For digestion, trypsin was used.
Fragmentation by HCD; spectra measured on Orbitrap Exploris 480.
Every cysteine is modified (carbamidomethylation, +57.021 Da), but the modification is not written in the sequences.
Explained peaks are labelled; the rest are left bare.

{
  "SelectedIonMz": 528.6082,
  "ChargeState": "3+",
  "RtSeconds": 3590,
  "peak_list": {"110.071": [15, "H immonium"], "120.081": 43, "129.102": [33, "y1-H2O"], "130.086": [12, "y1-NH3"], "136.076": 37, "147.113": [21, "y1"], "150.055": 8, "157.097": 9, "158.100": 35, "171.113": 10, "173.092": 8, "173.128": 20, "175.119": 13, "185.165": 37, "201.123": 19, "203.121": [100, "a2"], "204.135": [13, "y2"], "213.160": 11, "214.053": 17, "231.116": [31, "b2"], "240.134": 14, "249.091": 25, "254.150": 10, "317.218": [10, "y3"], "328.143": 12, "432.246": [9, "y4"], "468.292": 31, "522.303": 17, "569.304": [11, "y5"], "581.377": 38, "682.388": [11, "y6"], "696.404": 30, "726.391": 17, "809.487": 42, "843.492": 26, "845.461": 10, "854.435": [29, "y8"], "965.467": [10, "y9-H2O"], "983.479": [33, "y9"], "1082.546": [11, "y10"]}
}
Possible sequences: {"MVLGTVEGDLHDIGK": 0.99}
Molecular formula: C68H114N18O23S; Monoisotopic mass: 1582.8025 Da; Precursor error: +0.2 ppm; Backbone bonds with an ion: 10 of 14; Order taken from the database: M1-V2, L3-T5, G8-D9